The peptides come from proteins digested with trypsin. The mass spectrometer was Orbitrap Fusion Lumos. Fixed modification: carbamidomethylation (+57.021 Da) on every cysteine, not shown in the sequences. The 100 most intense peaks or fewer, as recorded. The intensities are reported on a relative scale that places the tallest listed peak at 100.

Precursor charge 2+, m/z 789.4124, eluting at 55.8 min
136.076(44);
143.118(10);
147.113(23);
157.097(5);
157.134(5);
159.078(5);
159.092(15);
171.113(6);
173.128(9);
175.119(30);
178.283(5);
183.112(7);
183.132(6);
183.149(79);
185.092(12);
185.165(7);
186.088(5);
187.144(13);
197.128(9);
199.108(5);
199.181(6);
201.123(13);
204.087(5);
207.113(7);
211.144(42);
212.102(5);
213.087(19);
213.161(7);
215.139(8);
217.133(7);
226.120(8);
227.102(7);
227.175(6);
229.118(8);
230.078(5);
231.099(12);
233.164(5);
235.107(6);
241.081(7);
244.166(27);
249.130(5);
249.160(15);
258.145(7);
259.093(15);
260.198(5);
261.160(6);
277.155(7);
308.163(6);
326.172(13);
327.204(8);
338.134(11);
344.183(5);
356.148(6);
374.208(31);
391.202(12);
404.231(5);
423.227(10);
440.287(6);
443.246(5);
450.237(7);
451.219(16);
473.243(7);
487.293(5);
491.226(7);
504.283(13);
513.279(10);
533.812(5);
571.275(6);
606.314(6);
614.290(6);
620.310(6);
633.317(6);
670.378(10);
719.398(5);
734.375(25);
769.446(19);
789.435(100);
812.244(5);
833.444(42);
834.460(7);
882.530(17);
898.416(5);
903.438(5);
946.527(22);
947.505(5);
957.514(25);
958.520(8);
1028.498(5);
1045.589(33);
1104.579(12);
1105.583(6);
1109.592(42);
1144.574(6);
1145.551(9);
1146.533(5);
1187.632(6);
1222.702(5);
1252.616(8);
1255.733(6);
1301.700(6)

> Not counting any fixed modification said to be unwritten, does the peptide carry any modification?
Yes, it has oxidation on M11.

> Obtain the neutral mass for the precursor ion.
1576.810 Da, i.e. (m/z − 1.00728) × 2.

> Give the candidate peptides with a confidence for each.
EEPIYIVTELM(ox)PK, 99%

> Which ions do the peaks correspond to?
136.076 = imm. Y; 147.113 = y1; 231.099 = a2; 241.081 = b2-H2O; 244.166 = y2; 259.093 = b2; 327.204 = y3-CH4SO; 338.134 = b3-H2O; 344.183 = internal TEL; 356.148 = b3; 374.208 = internal PIY; 391.202 = y3; 440.287 = y4-CH4SO; 451.219 = b4-H2O; 487.293 = internal PIYI; 504.283 = y4; 670.378 = y6-CH4SO; 734.375 = y6; 769.446 = y7-CH4SO; 833.444 = y7; 882.530 = y8-CH4SO; 946.527 = y8; 1045.589 = y9-CH4SO; 1109.592 = y9; 1187.632 = b10; 1255.733 = y11-CH4SO
Looks chimeric with: DPIFFPSFIHTQK [z=2] - 213.087 = b2; 326.172 = b3; 473.243 = b4; 513.279 = y4; 620.310 = b5; 957.514 = y8; 1104.579 = y9